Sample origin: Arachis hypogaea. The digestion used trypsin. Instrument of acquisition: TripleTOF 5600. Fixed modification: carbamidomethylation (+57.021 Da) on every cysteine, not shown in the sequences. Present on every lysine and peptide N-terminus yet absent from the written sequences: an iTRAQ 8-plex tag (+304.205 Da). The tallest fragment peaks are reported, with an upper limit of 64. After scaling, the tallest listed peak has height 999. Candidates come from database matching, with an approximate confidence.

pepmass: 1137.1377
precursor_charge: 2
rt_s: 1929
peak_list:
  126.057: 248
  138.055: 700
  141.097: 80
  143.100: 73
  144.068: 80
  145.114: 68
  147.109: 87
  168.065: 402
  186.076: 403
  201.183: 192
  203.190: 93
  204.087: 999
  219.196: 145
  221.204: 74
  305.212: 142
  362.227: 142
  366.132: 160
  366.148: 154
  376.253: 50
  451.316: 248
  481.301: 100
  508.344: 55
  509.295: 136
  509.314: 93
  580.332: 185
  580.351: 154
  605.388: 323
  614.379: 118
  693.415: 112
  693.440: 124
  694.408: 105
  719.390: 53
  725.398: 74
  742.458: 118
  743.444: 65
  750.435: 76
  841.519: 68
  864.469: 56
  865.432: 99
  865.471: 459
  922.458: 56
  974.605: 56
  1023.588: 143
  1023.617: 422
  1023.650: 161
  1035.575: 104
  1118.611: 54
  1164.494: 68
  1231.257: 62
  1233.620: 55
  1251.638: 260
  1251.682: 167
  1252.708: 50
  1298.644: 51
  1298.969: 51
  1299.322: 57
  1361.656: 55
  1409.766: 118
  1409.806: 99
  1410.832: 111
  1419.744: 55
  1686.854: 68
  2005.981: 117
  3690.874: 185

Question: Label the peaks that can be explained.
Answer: 451.316 y1 +K, 614.379 y2 +Y, 1023.617 y6, 1409.806 y10, 362.227 b1 +G, 509.295 b2 +F, 580.332 b3 +A, 693.415 b4 +I, 750.435 b5 +G, 864.469 b6 +N, 725.398 y3-NH3, 1118.611 b9-NH3, 1233.620 b10-NH3, 481.301 a2, 305.212 cleaved tag

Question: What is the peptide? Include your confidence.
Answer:
#1 GFAIGNGLTDPAIQYK 99%

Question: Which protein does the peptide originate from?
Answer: Carboxypeptidase (Ahy_A02g007846, A0A445EDI6), residues 256 to 271; number of other genes with the same peptide: 1.